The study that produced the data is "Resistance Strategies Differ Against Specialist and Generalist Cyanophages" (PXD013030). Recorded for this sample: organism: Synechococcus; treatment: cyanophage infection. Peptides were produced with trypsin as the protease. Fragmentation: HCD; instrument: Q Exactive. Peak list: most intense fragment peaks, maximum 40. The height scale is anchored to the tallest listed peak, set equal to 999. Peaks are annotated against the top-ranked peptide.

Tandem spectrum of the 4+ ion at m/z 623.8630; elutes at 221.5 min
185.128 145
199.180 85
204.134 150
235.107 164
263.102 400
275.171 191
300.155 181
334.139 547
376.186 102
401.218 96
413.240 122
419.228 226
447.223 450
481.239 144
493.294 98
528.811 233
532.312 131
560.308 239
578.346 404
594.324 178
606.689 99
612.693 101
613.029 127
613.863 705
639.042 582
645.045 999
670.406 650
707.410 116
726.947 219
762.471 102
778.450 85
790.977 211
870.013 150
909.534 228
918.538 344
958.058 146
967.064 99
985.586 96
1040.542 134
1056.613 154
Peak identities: 645.045 y21+++ | 613.863 y13++ | 670.406 y14++ | 334.139 b3 | 447.223 b4 | 578.346 y12++ | 263.102 b2 | 918.538 y20++ | 560.308 b5 | 528.811 y11++ | 909.534 y20-H2O++ | 419.228 a4 | 726.947 y15++ | 790.977 y17++ | 275.171 y3 | 300.155 int. DAI | 235.107 a2 | 1056.613 y11 | 204.134 y2 | 870.013 y19++ | 958.058 y21-H2O++ | 185.128 int. AI | 481.239 int. PPGTGA | 1040.542 b11 | 532.312 a5 | 613.029 y20+++ isotope | 413.240 int. DAIL | 762.471 y16++ | 612.693 y20+++ | 967.064 y21++ | 493.294 y10++ | 985.586 y10
Possible sequences:
1. FDAILPPGTGAILAVAASRPTVVAGK: 0.99
Molecular formula: C114H190N30O32
Precursor mass error: +2.7 ppm
Explained intensity: 86%
Observed mass: 2491.423 Da